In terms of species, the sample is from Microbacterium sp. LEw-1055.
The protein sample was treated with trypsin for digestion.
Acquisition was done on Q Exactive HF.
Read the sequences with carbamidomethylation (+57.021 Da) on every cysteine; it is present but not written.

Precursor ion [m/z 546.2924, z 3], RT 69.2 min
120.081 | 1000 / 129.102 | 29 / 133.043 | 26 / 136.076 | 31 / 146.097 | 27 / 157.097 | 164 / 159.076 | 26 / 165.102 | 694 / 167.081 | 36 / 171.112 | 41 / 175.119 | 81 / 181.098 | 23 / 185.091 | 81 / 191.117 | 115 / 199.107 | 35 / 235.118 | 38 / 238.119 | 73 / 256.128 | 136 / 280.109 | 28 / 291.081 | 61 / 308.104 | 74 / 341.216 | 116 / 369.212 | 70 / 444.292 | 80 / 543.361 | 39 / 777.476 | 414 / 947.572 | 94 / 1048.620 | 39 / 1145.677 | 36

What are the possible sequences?
FCPSPTGLPHVGLVR, 0.99

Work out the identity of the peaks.
y1 (175.119); y4 (444.292); y5 (543.361); y7 (777.476); y9 (947.572); y10 (1048.620); y11 (1145.677); b2 (308.104); a2 (280.109); VG-CO internal (129.102); VG internal (157.097); TG internal (159.076); PS-H2O internal (167.081); GL internal (171.112); PT-H2O internal (181.098); PS internal (185.091); PT internal (199.107); PH internal (235.118); PTG-H2O internal (238.119); PTG internal (256.128); PTGL internal (369.212); F immonium (120.081); C(cam) immonium (133.043)

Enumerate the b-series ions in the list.
b2.

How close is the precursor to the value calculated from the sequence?
By calculation the m/z is 546.2925, which means an error of -0.1 ppm.

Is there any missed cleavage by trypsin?
Missed cleavages: none.